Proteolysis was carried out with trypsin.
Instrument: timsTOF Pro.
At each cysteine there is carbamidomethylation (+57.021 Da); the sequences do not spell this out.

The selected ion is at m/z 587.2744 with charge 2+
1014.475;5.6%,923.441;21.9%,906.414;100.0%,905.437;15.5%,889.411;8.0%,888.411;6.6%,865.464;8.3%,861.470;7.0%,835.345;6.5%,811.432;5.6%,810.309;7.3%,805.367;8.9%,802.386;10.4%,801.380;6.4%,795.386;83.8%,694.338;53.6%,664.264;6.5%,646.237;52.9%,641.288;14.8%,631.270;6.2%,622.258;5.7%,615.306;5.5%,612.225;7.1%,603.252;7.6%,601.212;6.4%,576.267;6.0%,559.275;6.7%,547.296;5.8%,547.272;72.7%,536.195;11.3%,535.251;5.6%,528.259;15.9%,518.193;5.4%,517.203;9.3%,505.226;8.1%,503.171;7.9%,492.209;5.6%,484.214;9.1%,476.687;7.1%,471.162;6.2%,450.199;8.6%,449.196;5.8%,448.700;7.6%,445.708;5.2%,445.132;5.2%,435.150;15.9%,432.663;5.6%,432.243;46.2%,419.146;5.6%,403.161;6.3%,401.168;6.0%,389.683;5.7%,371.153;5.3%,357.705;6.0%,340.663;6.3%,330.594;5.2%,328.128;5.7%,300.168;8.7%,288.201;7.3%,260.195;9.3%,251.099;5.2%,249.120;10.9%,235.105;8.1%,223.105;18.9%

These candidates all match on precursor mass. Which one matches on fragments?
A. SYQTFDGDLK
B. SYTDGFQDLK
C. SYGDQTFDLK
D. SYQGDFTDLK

A, peptide SYQTFDGDLK. Totals of matched b and y ions: 7 for A, 3 for B, 3 for C and 4 for D.

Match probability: 0.99
Peaks accounted for:
y(8)-NH3	906.41
y(7)	795.39
y(5)	547.27
y(6)	694.34
y(4)	432.24
y(8)	923.44
a(2)	223.11
internal FDGD	435.15
y(8)-H2O	905.44
internal TF	249.12
y(2)	260.20
y(7)-NH3++	389.68
internal QTFD	492.21
b(2)	251.10